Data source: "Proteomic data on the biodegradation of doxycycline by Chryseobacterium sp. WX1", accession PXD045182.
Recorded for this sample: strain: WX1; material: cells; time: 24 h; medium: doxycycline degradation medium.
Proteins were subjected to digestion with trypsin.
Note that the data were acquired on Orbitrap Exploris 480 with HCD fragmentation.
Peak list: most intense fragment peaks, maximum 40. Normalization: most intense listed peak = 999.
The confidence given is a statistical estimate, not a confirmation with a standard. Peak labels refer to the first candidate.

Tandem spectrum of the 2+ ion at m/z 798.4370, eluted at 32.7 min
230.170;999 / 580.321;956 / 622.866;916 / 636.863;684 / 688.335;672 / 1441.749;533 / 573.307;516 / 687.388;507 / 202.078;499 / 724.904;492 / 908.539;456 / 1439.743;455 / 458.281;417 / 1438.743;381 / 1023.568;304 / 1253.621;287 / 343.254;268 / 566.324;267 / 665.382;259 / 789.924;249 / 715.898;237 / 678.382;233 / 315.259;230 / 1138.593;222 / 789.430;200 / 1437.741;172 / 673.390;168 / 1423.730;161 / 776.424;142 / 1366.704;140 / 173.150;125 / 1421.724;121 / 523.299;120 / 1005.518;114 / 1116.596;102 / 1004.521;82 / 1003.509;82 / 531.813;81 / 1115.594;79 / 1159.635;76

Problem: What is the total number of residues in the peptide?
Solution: 10 residues long.

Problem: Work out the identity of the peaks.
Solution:
* 230.170 = intact tag
* 315.259 = a1
* 343.254 = b1
* 458.281 = b2
* 523.299 = b5 2+
* 573.307 = b3
* 580.321 = b6 2+
* 636.863 = b7 2+
* 678.382 = b8-H2O 2+
* 687.388 = b8 2+
* 688.335 = b4
* 715.898 = b9 2+
* 789.430 = parent-H2O 2+
* 789.924 = parent-NH3 2+
* 908.539 = y6
* 1023.568 = y7
* 1138.593 = y8
* 1159.635 = b6
* 1253.621 = y9

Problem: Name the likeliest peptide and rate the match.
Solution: (tmt)-IDDDK(tmt)NITGF
Match confidence: 99%

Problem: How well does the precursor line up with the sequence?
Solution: Calculation gives m/z 798.4377, hence an error of -0.9 ppm.

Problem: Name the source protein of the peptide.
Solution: Acyl-CoA dehydrogenase (AOB46_11040, A0A0N1KSR3, Chryseobacterium indologenes), residues 196 to 205 (other genes whose proteins hold it: 5).

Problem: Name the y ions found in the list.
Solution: y6, y7, y8 and y9.